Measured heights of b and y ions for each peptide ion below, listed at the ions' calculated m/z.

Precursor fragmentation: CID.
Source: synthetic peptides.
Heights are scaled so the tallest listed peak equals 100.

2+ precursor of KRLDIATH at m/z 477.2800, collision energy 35
156.077 68 y1
257.124 26 y2
285.203 8 b2
328.162 13 y3
335.182 29 y6(2+)
398.287 13 b3
399.745 100 b7(2+)
413.233 21 y7(2+)
441.246 47 y4
513.314 58 b4
556.273 8 y5
626.398 16 b5
669.357 8 y6
697.436 53 b6
798.483 76 b7
825.458 5 y7

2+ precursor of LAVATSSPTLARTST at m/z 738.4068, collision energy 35
284.197 5 b3
308.145 2 y3
355.234 6 b4
375.211 1 y7(2+)
423.738 3 y8(2+)
456.282 7 b5
464.246 20 y4
467.254 1 y9(2+)
535.283 18 y5
543.314 9 b6
561.293 3 y11(2+)
584.838 8 b12(2+)
596.812 10 y12(2+)
630.346 19 b7
635.362 16 b13(2+)
646.346 16 y13(2+)
648.367 8 y6
678.878 100 b14(2+)
681.865 8 y14(2+)
727.398 4 b8
749.415 4 y7
828.446 5 b9
846.468 65 y8
933.500 39 y9
941.530 11 b10
1012.567 6 b11
1020.532 33 y10
1121.580 20 y11
1168.668 9 b12
1192.617 11 y12
1269.716 3 b13

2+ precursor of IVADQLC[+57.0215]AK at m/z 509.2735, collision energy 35
213.160 27 b2
218.150 1 y2
284.197 4 b3
378.181 7 y3
399.224 3 b4
403.197 4 y7(2+)
452.731 3 y8(2+)
491.265 6 y4
527.282 2 b5
619.323 5 y5
640.366 3 b6
734.350 13 y6
800.397 2 b7
805.387 100 y7
871.434 4 b8
904.456 4 y8

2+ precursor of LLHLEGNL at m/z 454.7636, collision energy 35
132.102 5 y1
227.175 9 b2
239.163 3 b4(2+)
246.145 4 y2
303.166 11 y3
332.195 2 b6(2+)
341.680 10 y6(2+)
364.234 6 b3
389.216 23 b7(2+)
398.222 12 y7(2+)
432.209 100 y4
477.318 8 b4
545.293 5 y5
606.361 19 b5
663.382 9 b6
682.352 8 y6
777.425 46 b7
795.436 4 y7

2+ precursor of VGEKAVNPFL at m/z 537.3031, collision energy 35
279.170 4 y2
349.695 2 b7(2+)
376.223 51 y3
398.222 58 b8(2+)
414.235 2 b4
459.258 7 y8(2+)
471.756 100 b9(2+)
485.272 4 b5
490.266 32 y4
584.340 33 b6
698.383 81 b7
788.466 2 y7
795.436 2 b8
942.504 9 b9

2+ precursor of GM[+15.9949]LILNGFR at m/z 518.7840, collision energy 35
175.119 4 y1
205.064 21 b2
318.148 38 b3
322.187 6 y2
379.209 20 y3
416.756 3 y7(2+)
431.232 43 b4
490.273 6 y8(2+)
493.252 40 y4
544.316 21 b5
606.336 100 y5
658.359 8 b6
715.381 2 b7
719.420 58 y6
832.504 54 y7
862.449 4 b8

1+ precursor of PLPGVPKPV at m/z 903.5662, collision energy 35
365.218 2 b4
440.287 33 y4
464.287 20 b5
539.355 2 y5
561.340 2 b6
689.434 10 b7
693.429 100 y7
786.487 8 b8
806.513 3 y8

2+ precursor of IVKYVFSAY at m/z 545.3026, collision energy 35
182.081 36 y1
213.160 24 b2
253.118 16 y2
340.150 15 y3
341.255 9 b3
419.247 1 b7(2+)
439.226 1 y7(2+)
454.766 32 b8(2+)
487.219 61 y4
488.761 15 y8(2+)
504.318 8 b4
586.287 5 y5
603.386 66 b5
749.350 25 y6
750.455 43 b6
837.487 20 b7
877.445 100 y7
908.524 67 b8
976.514 5 y8